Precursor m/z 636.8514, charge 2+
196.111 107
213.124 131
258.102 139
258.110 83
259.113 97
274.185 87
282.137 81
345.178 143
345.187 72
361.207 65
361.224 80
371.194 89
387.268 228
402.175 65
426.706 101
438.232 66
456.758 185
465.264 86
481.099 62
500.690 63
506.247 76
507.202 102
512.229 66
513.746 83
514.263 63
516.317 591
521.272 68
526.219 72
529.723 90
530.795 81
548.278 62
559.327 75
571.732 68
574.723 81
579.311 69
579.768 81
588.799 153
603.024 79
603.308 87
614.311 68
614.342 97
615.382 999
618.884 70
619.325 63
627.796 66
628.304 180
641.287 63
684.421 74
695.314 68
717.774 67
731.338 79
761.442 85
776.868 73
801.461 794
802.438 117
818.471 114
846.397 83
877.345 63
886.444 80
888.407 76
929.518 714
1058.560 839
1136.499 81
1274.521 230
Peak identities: 258.110 [internal EQ] | 274.185 [y2] | 371.194 [internal LEQ] | 387.268 [y3] | 465.264 [y7++] | 516.317 [y4] | 521.272 [y8-NH3++] | 615.382 [y5] | 641.287 [b5-NH3] | 801.461 [y6] | 929.518 [y7] | 1058.560 [y8]
Call: TLEQWVEIVR (high, 99%)
Theoretical neutral mass: 1271.6874 Da; Source protein: DUF5655 domain-containing protein (CCNA_02556, A0A0H3CAY4); Organism: Caulobacter vibrioides; Precursor neutral mass: 1271.688 Da; Order taken from the database: T1-L2, V9-R10

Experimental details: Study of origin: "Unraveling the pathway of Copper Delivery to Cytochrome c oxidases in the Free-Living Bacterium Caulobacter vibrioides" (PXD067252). This one is from Caulobacter vibrioides NA1000. Conditions of this sample: strain: NA1000; material: whole cells. Enzymatic digestion was performed using trypsin. The instrument in this experiment was timsTOF Pro.